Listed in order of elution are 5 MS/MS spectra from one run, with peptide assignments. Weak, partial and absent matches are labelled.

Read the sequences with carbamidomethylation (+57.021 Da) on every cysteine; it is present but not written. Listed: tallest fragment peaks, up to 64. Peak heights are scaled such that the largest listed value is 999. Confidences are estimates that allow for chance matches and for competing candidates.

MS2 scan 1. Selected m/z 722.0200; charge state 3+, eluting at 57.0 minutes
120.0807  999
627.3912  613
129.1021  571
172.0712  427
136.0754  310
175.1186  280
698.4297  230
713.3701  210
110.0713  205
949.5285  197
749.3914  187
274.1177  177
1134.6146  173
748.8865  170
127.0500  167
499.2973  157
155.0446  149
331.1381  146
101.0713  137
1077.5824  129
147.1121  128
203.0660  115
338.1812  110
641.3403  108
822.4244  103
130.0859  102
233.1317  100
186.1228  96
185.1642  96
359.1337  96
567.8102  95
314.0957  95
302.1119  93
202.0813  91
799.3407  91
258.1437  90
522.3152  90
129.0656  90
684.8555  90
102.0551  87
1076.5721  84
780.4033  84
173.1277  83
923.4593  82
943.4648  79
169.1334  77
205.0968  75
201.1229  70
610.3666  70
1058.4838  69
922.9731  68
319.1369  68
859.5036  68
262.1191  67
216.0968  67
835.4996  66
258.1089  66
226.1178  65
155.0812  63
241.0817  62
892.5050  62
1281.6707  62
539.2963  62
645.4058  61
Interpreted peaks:
147.1121 y1+ +K
627.3912 y6+
698.4297 y7+ +A
835.4996 y8+ +H
892.5050 y9+ +G
949.5285 y10+ +G
1077.5824 y12+ +GA
539.2963 y12++
1134.6146 y13+ +G
567.8102 y13++
1281.6707 y14+ +F
641.3403 y14++
684.8555 y15++ +S
713.3701 y16++ +G
748.8865 y17++ +A
822.4244 y18++ +F
922.9731 y21++ +GGS
172.0712 b2+ +GN
319.1369 b3+ +F
129.1021 y1-H2O+
130.0859 y1-NH3+
610.3666 y6-NH3+
155.0446 b2-NH3+
302.1119 b3-NH3+
359.1337 b4-NH3+
101.0713 internal AG-CO
129.0656 internal AG
155.0812 internal PG
202.0813 internal GGS
205.0968 internal FG
216.0968 internal AGS
226.1178 internal APG
262.1191 internal NF
110.0713 H immonium
120.0807 F immonium
749.3914 y17++ isotope
Best match: GNFGGSFAGSFGGAGGHAPGVARK via the M+1 peak
Est. probability: 90%
Backbone bonds with an ion: 15 of 23

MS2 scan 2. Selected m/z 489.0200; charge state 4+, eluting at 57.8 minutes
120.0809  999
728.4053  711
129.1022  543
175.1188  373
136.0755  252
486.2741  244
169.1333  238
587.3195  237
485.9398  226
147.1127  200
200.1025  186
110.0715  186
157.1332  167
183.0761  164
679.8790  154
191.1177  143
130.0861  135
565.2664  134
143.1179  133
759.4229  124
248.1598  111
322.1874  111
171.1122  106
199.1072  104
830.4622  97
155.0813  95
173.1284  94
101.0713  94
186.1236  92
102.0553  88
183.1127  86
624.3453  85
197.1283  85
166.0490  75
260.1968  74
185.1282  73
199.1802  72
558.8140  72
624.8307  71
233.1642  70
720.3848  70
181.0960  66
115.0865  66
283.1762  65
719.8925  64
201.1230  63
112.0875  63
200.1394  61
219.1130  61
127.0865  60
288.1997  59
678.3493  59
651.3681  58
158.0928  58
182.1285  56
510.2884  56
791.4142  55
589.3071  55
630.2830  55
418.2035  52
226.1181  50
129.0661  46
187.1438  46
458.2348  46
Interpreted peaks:
175.1188 y1+ +R
288.1997 y2+ +L
510.2884 y8++
558.8140 y9++ +P
587.3195 y10++ +G
651.3681 y11++ +K
679.8790 y12++ +G
728.4053 y13++ +P
485.9398 y13+++
200.1025 b2+ +AQ
158.0928 y1-NH3+
719.8925 y13-NH3++
183.0761 b2-NH3+
283.1762 internal PGK
101.0713 Q immonium
102.0553 E immonium
112.0875 R-NH3 immonium
120.0809 F immonium
486.2741 y13+++ isotope
Best match: AQTPVPGKGPFGREELLR via the M+1 peak
Est. probability: 80%
Could also be: AQ(+0.98)TPVPGKGPFGREELLR (prob. 10%)
The extra dalton could be deamidation or an isotope peak.

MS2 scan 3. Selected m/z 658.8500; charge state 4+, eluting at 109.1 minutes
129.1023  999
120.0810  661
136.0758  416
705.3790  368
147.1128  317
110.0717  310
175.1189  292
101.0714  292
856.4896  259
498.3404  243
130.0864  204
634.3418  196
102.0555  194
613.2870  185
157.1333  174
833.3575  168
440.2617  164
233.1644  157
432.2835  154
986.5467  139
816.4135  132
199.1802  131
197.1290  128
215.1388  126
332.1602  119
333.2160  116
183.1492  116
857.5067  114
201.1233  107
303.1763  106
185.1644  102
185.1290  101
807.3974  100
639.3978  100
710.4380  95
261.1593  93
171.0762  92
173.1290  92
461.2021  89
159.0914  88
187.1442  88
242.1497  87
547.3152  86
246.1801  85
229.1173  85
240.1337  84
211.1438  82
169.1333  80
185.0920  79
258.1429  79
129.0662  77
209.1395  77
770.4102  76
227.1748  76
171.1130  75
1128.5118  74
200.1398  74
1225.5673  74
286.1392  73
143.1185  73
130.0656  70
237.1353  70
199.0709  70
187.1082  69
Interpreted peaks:
147.1128 y1+ +K
246.1801 y2+ +V
333.2160 y3+ +S
432.2835 y4+ +V
547.3152 y5+ +D
634.3418 y6+ +S
705.3790 y7+ +A
986.5467 y18++
129.1023 y1-H2O+
130.0864 y1-NH3+
816.4135 y8-NH3+
199.0709 b2-H2O+
770.4102 b14-H2O++
102.0555 a1+
101.0714 Q immonium
Best match: ESNTTKGELQLKLDELQASDVSVK
Est. probability: 90%
Backbone bonds with an ion: 8 of 23

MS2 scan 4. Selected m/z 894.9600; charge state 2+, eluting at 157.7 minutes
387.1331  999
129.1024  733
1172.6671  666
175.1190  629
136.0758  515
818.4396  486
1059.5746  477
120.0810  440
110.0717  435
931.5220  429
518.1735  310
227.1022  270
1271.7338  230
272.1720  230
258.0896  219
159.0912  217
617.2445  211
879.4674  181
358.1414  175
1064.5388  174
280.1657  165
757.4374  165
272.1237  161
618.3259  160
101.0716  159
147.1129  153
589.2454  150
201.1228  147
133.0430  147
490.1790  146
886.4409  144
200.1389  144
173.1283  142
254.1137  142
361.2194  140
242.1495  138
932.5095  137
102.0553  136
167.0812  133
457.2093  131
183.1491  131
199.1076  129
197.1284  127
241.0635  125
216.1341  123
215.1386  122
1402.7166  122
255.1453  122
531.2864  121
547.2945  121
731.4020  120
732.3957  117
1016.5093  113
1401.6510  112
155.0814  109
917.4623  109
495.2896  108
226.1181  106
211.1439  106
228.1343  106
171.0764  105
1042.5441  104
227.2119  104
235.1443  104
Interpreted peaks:
175.1190 y1+ +R
272.1720 y2+ +P
531.2864 y5+ +SAT
618.3259 y6+ +S
731.4020 y7+ +L
818.4396 y8+ +S
931.5220 y9+ +L
1059.5746 y10+ +Q
1172.6671 y11+ +L
1271.7338 y12+ +V
258.0896 b2+ +CP
387.1331 b3+ +E
518.1735 b4+ +M
617.2445 b5+ +V
255.1453 y2-NH3+
1042.5441 y10-NH3+
133.0430 a1+
490.1790 a4+
589.2454 a5+
886.4409 precursor-NH3++
173.1283 internal LS-CO
199.1076 internal TP
201.1228 internal LS
227.1022 internal PE
242.1495 internal LQ
358.1414 internal PEM
457.2093 internal PEMV
101.0716 Q immonium
102.0553 E immonium
Best match: CPEMVLQLSLSSATPR
Est. probability: 90%
Backbone bonds with an ion: 12 of 15

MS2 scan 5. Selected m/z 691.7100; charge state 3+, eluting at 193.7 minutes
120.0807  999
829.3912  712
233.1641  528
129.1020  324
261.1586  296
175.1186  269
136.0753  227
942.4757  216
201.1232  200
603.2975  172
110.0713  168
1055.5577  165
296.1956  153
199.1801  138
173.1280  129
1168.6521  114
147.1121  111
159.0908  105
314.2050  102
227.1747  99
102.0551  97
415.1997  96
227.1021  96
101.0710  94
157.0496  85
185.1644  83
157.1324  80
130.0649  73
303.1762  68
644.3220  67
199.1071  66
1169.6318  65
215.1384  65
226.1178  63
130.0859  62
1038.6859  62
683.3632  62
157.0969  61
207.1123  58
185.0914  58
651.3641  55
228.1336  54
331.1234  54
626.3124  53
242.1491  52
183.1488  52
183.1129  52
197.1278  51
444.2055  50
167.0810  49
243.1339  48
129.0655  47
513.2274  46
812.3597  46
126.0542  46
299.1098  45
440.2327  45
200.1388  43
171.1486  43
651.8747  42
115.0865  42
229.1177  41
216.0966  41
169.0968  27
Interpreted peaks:
175.1186 y1+ +R
303.1762 y2+ +Q
440.2327 y3+ +H
603.2975 y4+ +Y
829.3912 y6+ +PE
415.1997 y6++
942.4757 y7+ +L
1055.5577 y8+ +L
1168.6521 y9+ +L
261.1586 b2+ +FL
812.3597 y6-NH3+
233.1641 a2+
173.1280 internal LS-CO
183.1129 internal LS-H2O
199.1071 internal PE-CO
199.1801 internal LL-CO
201.1232 internal LS
216.0966 internal QS
227.1021 internal PE
227.1747 internal LL
296.1956 internal LLS-H2O
314.2050 internal LLS
331.1234 internal SDQ
444.2055 internal LSDQ
101.0710 Q immonium
102.0551 E immonium
110.0713 H immonium
120.0807 F immonium
136.0753 Y immonium
Best match: FLLSDQSLLLLPEYHQR via the M+1 peak
Est. probability: 90%
Backbone bonds with an ion: 9 of 16

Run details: The sample is from Homo sapiens. Proteins were digested with trypsin. Fragmentation method: HCD.